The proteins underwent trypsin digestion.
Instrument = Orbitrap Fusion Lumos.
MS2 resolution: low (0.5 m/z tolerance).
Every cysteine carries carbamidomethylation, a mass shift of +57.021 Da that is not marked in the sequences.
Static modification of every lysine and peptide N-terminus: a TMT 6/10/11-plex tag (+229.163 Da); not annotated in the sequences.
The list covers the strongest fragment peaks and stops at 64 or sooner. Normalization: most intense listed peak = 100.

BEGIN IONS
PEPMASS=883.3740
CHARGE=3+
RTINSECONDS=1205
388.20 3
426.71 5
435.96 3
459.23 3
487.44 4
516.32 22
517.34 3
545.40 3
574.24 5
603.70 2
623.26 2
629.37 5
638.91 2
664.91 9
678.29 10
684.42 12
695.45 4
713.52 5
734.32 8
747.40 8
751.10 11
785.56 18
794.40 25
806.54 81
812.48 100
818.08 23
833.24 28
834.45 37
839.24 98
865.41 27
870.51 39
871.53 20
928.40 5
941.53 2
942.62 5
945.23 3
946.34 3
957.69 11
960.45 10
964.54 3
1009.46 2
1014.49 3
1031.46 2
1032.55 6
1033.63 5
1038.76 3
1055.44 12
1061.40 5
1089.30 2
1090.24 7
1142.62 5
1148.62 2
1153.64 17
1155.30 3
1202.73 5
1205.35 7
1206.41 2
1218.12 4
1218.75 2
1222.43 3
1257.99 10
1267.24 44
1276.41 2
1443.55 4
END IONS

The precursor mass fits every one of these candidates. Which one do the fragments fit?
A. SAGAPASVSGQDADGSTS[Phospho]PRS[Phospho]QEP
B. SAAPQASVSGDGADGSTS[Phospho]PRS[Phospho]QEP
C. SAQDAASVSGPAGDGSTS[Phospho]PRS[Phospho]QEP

SAGAPASVSGQDADGSTS[Phospho]PRS[Phospho]QEP, option A. In terms of matched b and y ions, the counts are 19 for A, 15 for B and 13 for C.

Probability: 0.85
Ions assigned: [(388.20, "b2"), (516.32, "b4"), (517.34, "b4 isotope"), (629.37, "b12++"), (664.91, "b13++"), (678.29, "y5-H2O"), (684.42, "b6"), (695.45, "y6-H3PO4"), (751.10, "b15++"), (785.56, "b16-H2O++"), (794.40, "b16++"), (818.08, "y14++"), (870.51, "b8"), (871.53, "b8 isotope"), (957.69, "b9"), (960.45, "y7"), (1014.49, "b10"), (1055.44, "b20++"), (1061.40, "y8"), (1142.62, "b11"), (1148.62, "y9"), (1153.64, "b22-H3PO4++"), (1202.73, "b22++"), (1205.35, "y10"), (1206.41, "y10 isotope"), (1218.12, "b23-H3PO4++"), (1222.43, "y11-H3PO4"), (1267.24, "b23++")]